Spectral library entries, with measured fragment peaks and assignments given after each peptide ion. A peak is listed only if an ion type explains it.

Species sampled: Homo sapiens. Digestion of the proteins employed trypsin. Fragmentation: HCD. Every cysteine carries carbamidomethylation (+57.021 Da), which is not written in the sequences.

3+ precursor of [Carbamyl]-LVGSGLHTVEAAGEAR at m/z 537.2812
[129.1024,999] = a1
[157.0973,732] = b1
[175.1190,195] = y1
[244.1295,66] = int VGS
[246.1560,310] = y2
[256.1659,102] = b2
[432.2187,134] = y4
[503.2591,97] = y5
[511.7557,225] = y10-H2O++
[520.7595,136] = y10++
[574.2951,176] = y6
[668.8365,157] = y14-H2O++
[677.8396,181] = y14++
[703.3377,265] = y7
[727.3730,99] = y15++
[802.4044,284] = y8
[903.4505,459] = y9
[1040.5045,157] = y10
Match confidence: near certain

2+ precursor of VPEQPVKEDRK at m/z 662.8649
[101.0714,56] = imm. Q
[102.0555,53] = imm. E
[129.1022,444] = y1-H2O
[169.1333,124] = a2
[197.1291,182] = b2
[227.1027,144] = int PE
[303.2144,135] = y2
[326.1714,116] = b3
[355.1617,303] = int PEQ
[418.2399,154] = y3
[454.2284,146] = b4
[491.2766,151] = y8-H2O++
[491.7721,276] = y8-NH3++
[500.2823,55] = y8++
[547.2859,51] = y4
[564.7991,125] = y9++
[604.3204,59] = y10-H2O++
[613.3292,999] = y10++
[653.8516,128] = p-H2O++
[675.3672,47] = y5
[871.4993,737] = y7
[999.5502,100] = y8
[1128.5955,133] = y9
Match confidence: near certain

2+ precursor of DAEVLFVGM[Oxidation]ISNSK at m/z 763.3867
[120.0818,144] = imm. F
[129.1033,55] = y1-H2O
[147.1141,62] = y1
[159.0778,174] = a2
[187.0727,397] = b2
[201.1253,55] = int IS
[229.1194,117] = int EV
[234.1471,72] = y2
[300.1573,70] = int AEV
[316.1166,999] = b3
[348.1904,141] = y3
[387.1914,61] = a4
[415.1848,502] = b4
[435.2235,188] = y4
[528.2723,225] = b5
[548.3088,131] = y5
[675.3414,148] = b6
[688.3669,288] = y7-CH4SO
[695.3422,59] = y6
[752.3654,642] = y7
[787.4375,69] = y8-CH4SO
[851.4369,353] = y8
[998.5056,512] = y9
[1047.5990,117] = y10-CH4SO
[1111.5868,285] = y10
Match confidence: near certain

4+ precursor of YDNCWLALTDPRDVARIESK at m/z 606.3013
[129.1025,116] = y1-H2O
[130.0864,79] = y1-NH3
[133.0435,59] = imm. C(cam)
[136.0758,737] = imm. Y
[147.1127,132] = y1
[157.1337,115] = int LA-CO
[159.0918,96] = imm. W
[185.1287,83] = int LA
[234.1446,69] = y2
[235.1443,70] = y6+++
[251.1025,107] = a2
[275.0804,68] = int NC
[279.0977,127] = b2
[390.8912,336] = y10+++
[524.2936,62] = y14+++
[524.6241,67] = y14+++ 13C
[561.9861,58] = y15+++
[577.3251,70] = y10-NH3++
[585.8334,999] = y10++
[693.8707,81] = y12++
[750.4113,183] = y13++
[785.9312,445] = y14++
[842.4738,245] = y15++
[935.5113,131] = y16++
Match confidence: near certain